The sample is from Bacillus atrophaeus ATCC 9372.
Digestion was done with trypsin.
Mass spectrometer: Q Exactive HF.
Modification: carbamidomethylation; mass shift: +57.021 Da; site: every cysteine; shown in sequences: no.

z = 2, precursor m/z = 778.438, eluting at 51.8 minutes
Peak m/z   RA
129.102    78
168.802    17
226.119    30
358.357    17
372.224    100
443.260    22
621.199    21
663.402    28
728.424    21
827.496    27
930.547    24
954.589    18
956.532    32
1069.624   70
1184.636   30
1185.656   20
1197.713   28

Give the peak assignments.
y3 = 372.224, y4 = 443.260, y7 = 728.424, y8 = 827.496, y9 = 956.532, y10 = 1069.624, y11 = 1197.713, y12^2+ = 663.402, b11 = 1184.636, y1-H2O = 129.102, int. PQ = 226.119

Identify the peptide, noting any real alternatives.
{"DDKKLEVTLAAPQK": 0.99}

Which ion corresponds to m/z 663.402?
At m/z 663.402: y12^2+, corresponding to the last 12 residues (KKLEVTLAAPQK), charge 2+.

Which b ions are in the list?
b11.

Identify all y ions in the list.
y3, y4, y7, y8, y9, y10, y11 and y12.

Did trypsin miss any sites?
Count: 2. Location: after K3 and K4.